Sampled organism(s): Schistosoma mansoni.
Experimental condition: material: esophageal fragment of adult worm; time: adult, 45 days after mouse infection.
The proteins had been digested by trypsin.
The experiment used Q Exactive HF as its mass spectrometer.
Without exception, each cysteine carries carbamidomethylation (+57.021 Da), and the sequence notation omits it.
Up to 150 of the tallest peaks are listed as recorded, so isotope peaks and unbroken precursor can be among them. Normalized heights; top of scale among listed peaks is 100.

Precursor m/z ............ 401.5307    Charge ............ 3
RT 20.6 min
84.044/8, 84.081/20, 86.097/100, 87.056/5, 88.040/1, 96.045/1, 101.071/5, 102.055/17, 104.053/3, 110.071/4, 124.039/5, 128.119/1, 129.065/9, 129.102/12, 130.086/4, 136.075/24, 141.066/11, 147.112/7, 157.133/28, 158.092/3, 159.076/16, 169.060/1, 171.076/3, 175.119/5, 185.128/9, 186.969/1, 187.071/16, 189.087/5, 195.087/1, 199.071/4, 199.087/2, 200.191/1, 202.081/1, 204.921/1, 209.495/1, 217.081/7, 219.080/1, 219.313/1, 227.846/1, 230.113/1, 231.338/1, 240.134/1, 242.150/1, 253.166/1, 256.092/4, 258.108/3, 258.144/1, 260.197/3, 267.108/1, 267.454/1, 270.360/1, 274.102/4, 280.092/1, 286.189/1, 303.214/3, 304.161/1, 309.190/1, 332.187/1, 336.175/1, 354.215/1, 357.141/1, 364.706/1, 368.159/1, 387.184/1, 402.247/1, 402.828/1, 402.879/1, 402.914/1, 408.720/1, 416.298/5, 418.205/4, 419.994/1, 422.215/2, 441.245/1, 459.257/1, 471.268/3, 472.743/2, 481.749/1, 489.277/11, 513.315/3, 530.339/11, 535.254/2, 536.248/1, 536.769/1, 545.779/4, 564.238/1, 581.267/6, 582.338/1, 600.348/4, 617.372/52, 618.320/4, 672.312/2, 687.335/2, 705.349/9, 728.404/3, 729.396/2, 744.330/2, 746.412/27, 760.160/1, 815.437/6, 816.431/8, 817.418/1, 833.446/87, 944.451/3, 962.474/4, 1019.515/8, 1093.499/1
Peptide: KAATSYYNER
Probability correct: 0.90
Mods: none
Calculated monoisotopic mass: 1201.5728 Da
Precursor error: -2.1 ppm
What each peak is:
84.044 → immonium E-H2O
84.081 → immonium K-NH3
87.056 → immonium N
102.055 → immonium E
136.075 → immonium Y
158.092 → y1-NH3
175.119 → y1
253.166 → b3-H2O
304.161 → y2
354.215 → b4-H2O
418.205 → y3
441.245 → b5-H2O
459.257 → b5
564.238 → y4-NH3
581.267 → y4
744.330 → y5
Probably mixed in: LAGESESNLRK, 3+, precursor 401.88. Ions: y1 147.112, b2 185.128, b3 242.150, y2 303.214, y3 416.298, y4 530.339, y5 617.372, y6 746.412, y7 833.446, y9 1019.515